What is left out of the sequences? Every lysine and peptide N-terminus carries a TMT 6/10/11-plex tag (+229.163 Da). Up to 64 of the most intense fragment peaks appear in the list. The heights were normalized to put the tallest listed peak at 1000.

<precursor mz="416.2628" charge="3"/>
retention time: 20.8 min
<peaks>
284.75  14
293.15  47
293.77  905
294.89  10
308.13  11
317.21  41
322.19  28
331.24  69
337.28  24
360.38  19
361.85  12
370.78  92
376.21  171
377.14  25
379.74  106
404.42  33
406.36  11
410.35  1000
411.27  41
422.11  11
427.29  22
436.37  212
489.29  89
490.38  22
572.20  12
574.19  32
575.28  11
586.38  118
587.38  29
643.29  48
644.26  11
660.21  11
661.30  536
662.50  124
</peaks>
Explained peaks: {"y3 2+": 293.77, "b1": 317.21, "b5-H2O 2+": 322.19, "b5 2+": 331.24, "y4 2+": 337.28, "b6-H2O 2+": 370.78, "y1": 376.21, "y1 13C": 377.14, "b6 2+": 379.74, "p-H2O 3+": 410.35, "b7-H2O 2+": 427.29, "b7 2+": 436.37, "y2": 489.29, "y2 13C": 490.38, "b4": 574.19, "b4 13C": 575.28, "y3": 586.38, "y3 13C": 587.38, "b5-H2O": 643.29, "b5-H2O 13C": 644.26, "b5": 661.30}
Call: SLSGSPLK
Probability correct: 0.98
Modified residues: only the fixed ones; Elemental formula: C50[13C]8H101N11[15N]2O16; Mass error: -2.6 ppm; Matched intensity: 91%; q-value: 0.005; From protein: Tyrosine-protein kinase BAZ1B (BAZ1B, Q9UIG0); Protein positions: 345-352; Species: Homo sapiens; Residues whose order the peaks leave open: L2-G4

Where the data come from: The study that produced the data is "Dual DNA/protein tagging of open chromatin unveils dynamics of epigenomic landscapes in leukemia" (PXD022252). Sample: Homo sapiens. Experimental condition: material: nuclear lysate; extract: streptavidin enrichment of biotin-tagged chromatin proteins. The proteins were cleaved with trypsin. Mass spectrometer LTQ Orbitrap, fragmentation CID. Expect fragment mass errors of up to 0.5 m/z.